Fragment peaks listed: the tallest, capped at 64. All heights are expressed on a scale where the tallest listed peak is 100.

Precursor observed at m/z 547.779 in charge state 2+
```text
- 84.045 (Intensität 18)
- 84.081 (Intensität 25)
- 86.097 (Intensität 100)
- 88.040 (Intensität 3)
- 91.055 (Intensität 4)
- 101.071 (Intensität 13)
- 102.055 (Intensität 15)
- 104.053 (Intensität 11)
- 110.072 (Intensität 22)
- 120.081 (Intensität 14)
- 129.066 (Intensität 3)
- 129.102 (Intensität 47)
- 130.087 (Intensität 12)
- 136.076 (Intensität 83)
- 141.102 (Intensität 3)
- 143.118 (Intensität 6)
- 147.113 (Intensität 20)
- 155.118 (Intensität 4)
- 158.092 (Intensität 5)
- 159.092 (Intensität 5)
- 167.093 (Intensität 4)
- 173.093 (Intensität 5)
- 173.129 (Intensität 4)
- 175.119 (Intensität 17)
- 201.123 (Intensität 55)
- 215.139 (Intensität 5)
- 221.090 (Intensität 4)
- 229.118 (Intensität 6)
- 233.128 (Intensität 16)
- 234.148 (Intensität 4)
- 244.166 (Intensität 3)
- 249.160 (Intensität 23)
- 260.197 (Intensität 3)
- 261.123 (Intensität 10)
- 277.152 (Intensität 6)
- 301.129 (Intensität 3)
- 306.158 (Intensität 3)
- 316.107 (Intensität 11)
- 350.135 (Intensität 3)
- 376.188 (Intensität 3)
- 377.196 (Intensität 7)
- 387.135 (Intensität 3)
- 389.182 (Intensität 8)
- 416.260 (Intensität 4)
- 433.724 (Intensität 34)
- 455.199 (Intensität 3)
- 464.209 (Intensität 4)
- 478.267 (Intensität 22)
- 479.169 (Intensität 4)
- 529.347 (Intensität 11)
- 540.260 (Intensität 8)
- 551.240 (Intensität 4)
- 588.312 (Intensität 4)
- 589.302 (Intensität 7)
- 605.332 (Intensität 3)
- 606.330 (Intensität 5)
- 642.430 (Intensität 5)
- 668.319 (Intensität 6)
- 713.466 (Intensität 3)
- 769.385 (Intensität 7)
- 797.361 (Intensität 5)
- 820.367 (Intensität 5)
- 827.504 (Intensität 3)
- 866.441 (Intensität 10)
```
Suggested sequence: DIPYQPFSK
Confidence: 99%
Modifications: none; Elemental formula: C52H75N11O15; Matched intensity: 68%; Observed mass: 1093.543 Da; Residues whose order the peaks leave open: D1-I2, P6-F7
Peak annotations: 147.113 (y1); 234.148 (y2); 478.267 (y4); 606.330 (y5); 769.385 (y6); 866.441 (y7); 433.724 (y7 2+); 229.118 (b2); 129.102 (y1-H2O); 130.087 (y1-NH3); 588.312 (y5-H2O); 589.302 (y5-NH3); 376.188 (y6-H2O 2+); 88.040 (a1); 201.123 (a2); 233.128 (internal PY-CO); 261.123 (internal PY); 389.182 (internal PYQ); 84.045 (immonium Q-NH3); 84.081 (immonium K-NH3); 86.097 (immonium L/I); 101.071 (immonium Q); 120.081 (immonium F); 136.076 (immonium Y)

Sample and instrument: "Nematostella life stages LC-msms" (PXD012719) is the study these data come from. Sample source (organism): Nematostella vectensis. Protease used: trypsin. The spectra come from Q Exactive, and fragmentation was by HCD.